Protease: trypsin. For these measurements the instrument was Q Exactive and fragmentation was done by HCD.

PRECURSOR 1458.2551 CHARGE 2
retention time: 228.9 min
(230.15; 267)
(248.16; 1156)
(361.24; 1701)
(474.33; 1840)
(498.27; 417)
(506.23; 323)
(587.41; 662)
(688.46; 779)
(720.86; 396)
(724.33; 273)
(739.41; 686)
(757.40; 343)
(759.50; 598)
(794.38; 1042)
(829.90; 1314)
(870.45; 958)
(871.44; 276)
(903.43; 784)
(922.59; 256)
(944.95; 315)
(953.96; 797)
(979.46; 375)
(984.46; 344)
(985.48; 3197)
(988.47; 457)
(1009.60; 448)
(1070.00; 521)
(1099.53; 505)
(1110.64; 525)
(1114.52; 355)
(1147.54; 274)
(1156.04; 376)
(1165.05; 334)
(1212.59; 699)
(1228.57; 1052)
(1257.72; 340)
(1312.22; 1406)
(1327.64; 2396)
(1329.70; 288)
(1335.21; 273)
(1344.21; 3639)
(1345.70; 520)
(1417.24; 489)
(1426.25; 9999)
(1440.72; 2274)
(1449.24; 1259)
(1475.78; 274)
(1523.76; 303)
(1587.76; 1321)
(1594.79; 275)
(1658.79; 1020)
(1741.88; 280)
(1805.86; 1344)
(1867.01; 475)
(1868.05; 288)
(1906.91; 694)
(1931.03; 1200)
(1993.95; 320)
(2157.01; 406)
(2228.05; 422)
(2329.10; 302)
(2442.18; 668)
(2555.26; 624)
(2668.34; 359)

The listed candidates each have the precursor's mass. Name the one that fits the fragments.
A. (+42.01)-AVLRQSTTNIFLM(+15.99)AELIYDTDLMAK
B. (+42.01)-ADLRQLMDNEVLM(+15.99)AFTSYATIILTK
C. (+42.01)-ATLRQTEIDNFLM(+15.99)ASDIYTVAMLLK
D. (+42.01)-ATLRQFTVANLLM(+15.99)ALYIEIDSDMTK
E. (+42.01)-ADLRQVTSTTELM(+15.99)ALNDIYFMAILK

(+42.01)-ADLRQLMDNEVLM(+15.99)AFTSYATIILTK, choice B. b and y ions that find a matching peak: 0 for A, 38 for B, 0 for C, 6 for D and 2 for E.

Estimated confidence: near certain
Interpreted peaks:
1426.25 precursor-CH4SO^2
1344.21 y23^2
985.48 b8
1327.64 b11
1440.72 b12
474.33 y4
361.24 y3
1312.22 y23-CH4SO^2
1805.86 b15
1587.76 b13
829.90 b14^2
1449.24 precursor-H2O^2
1931.03 y17
248.16 y2
1228.57 b10
794.38 b13^2
1658.79 b14
870.45 b7
953.96 b16^2
903.43 b15^2
688.46 y6
1212.59 b21-H2O^2
1906.91 b16
739.41 b6
2442.18 b21
587.41 y5
2555.26 b22
759.50 y7
1110.64 y10
1070.00 b18-H2O^2
1099.53 b9
1867.01 y17-CH4SO
988.47 b17-H2O^2
1009.60 y9
2228.05 b19
498.27 b4
2157.01 b18
720.86 b12^2
1156.04 b20-H2O^2
2668.34 b23
1114.52 b19^2
1257.72 y11
1165.05 b20^2
1993.95 b17
944.95 b16-H2O^2
1523.76 b13-CH4SO
2329.10 b20
1594.79 b14-CH4SO
1475.78 y13
1335.21 y23-H2O^2
230.15 y2-H2O